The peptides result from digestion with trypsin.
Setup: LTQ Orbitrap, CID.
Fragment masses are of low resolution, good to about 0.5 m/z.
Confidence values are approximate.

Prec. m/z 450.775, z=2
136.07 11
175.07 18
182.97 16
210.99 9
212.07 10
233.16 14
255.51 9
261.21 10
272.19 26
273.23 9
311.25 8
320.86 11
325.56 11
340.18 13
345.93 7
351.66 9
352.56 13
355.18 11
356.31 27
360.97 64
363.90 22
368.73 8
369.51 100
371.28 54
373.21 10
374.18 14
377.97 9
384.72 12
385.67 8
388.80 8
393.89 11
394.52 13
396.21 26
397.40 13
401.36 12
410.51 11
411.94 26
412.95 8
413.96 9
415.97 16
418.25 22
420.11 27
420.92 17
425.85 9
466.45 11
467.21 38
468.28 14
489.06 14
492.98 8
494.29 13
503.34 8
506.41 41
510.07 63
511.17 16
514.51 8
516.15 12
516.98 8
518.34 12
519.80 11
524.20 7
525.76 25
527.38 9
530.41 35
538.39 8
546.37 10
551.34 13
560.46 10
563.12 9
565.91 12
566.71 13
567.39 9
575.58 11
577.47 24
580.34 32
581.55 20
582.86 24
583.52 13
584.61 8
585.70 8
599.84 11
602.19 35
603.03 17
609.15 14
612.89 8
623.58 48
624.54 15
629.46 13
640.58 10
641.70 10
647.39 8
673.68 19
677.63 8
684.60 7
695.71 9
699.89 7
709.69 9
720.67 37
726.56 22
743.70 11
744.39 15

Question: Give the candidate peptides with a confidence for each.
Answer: YPIRVPR
Conf.: 98%

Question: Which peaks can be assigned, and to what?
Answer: 369.51 (y6(2+)); 371.28 (y3); 530.41 (b4); 356.31 (b3-H2O); 272.19 (y2); 726.56 (b6); 175.07 (y1); 233.16 (a2); 374.18 (b3); 629.46 (b5); 261.21 (b2); 640.58 (y5); 527.38 (y4)

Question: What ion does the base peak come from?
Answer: m/z 369.51 is y6(2+): the last 6 residues (PIRVPR), charge 2+.

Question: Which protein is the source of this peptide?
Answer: Versican core protein (VCAN, P81282), residues 209 to 215.

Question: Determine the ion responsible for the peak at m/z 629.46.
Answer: At m/z 629.46 the ion is b5, which denotes the first 5 residues (YPIRV), charge 1+.